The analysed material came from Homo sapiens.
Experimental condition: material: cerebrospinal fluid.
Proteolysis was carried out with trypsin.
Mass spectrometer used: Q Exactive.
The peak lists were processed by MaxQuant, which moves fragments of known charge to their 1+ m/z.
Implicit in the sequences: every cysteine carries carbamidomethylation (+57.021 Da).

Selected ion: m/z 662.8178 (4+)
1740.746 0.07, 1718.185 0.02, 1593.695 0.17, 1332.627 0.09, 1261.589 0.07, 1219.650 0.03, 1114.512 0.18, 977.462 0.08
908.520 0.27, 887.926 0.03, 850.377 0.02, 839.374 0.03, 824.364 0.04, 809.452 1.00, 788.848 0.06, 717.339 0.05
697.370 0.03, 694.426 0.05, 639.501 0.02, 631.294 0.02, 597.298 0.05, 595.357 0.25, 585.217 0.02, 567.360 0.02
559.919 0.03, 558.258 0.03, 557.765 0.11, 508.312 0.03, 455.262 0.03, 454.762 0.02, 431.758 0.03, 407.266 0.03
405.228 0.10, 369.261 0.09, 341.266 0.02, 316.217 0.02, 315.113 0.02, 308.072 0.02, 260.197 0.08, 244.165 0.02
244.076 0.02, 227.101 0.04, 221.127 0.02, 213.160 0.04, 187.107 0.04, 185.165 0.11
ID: LVRPEVDVM[Oxidation]CTAFHD[Dehydrated]NEETFLK - 0.50 or LVRPEVDVM[Oxidation]CTAFHDNE[Dehydrated]ETFLK - 0.15 or LVRPEVDVM[Oxidation]CTAFHDNEE[Dehydrated]TFLK - 0.15
Source protein: Albumin (ALB, P02768) | Residues: 139-160 | Protein's organism: Homo sapiens
Ions assigned (top candidate): 809.45 (b7); 908.52 (b8); 595.36 (b5); 1114.51 (y9); 1593.70 (y13); 557.77 (y9^2); 185.17 (a2); 405.23 (b7^2); 1332.63 (y11); 369.26 (b3); 260.20 (y2); 977.46 (y8); 1261.59 (y10); 1740.75 (y14); 788.85 (y13-NH3^2); 694.43 (b6); 717.34 (y12^2); 213.16 (b2); 227.10 (int(PE)); 508.31 (y4); 407.27 (y3); 567.36 (a5); 308.07 (int(M[Oxidation]C)); 454.76 (b8^2); 631.29 (y10^2); 341.27 (a3)